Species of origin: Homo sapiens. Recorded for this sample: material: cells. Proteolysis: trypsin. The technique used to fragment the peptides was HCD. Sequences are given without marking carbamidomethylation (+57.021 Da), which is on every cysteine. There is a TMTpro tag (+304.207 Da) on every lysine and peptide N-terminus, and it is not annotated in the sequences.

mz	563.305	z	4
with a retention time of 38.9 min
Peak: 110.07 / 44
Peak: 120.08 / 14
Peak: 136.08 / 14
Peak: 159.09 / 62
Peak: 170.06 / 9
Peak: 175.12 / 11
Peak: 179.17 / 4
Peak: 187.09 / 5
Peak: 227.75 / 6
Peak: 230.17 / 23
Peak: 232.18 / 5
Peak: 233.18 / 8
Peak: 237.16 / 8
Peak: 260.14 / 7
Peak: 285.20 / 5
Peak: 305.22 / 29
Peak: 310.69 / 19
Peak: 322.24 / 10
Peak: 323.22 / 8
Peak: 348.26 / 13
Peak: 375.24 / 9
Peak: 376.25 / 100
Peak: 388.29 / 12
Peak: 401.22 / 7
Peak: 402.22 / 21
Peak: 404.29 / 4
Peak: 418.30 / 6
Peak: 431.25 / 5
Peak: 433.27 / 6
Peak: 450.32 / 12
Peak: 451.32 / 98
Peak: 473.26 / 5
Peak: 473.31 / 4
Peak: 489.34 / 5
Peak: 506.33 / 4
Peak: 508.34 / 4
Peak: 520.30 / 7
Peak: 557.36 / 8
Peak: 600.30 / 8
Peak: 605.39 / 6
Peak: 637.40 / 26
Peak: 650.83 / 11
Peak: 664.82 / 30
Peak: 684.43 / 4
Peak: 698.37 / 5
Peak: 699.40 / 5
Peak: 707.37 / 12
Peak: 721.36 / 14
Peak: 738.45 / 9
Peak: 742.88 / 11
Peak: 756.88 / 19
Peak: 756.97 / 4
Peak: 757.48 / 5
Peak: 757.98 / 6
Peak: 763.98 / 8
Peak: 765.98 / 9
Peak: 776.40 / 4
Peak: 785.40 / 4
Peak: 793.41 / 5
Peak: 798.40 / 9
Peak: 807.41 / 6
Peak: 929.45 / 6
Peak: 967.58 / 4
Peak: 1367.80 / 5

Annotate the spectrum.
451.32: y1
637.40: y2
738.45: y3
776.40: y10²⁺
376.25: b1
473.31: b2
699.40: b4
929.45: b6
600.30: b8²⁺
664.82: b9²⁺
721.36: b10²⁺
756.88: b11²⁺
807.41: b12²⁺
310.69: y2-NH3²⁺
798.40: b12-H2O²⁺
348.26: a1
159.09: immonium W
305.22: tag ion

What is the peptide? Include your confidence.
APPEDDNREIATWK - confident

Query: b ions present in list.
b1, b2, b4, b6, b8, b9, b10, b11 and b12.

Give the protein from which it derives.
CCR4-NOT transcription complex subunit 1 (CNOT1, A5YKK6), residues 436 to 449.